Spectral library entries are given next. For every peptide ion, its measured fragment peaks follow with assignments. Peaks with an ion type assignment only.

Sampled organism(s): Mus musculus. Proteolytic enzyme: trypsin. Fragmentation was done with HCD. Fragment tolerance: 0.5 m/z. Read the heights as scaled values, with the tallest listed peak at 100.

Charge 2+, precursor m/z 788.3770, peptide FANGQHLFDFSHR
- 157.0:14 "y(1)-H2O"
- 175.1:53 "y(1)"
- 191.2:16 "a(2)"
- 219.1:21 "b(2)"
- 312.1:16 "y(2)"
- 333.2:40 "b(3)"
- 390.2:18 "b(4)"
- 399.2:27 "y(3)"
- 518.2:18 "b(5)"
- 546.3:100 "y(4)"
- 547.3:30 "y(4) isotope"
- 622.5:44 "y(10)++"
- 655.3:45 "b(6)"
- 661.4:51 "y(5)"
- 679.6:59 "y(11)++"
- 768.4:43 "b(7)"
- 779.7:97 "prec-H2O++"
- 808.4:100 "y(6)"
- 809.4:49 "y(6) isotope"
- 921.5:96 "y(7)"
- 922.5:48 "y(7) isotope"
- 1030.5:25 "b(9)"
- 1058.5:81 "y(8)"
- 1059.5:59 "y(8) isotope"
- 1186.7:12 "y(9)"
- 1187.7:10 "y(9) isotope"
- 1243.6:14 "y(10)"
- 1244.6:11 "y(10) isotope"
- 1357.7:7 "y(11)"
- 1358.6:5 "y(11) isotope"
- 1401.8:4 "b(12)"
Confidence: 99%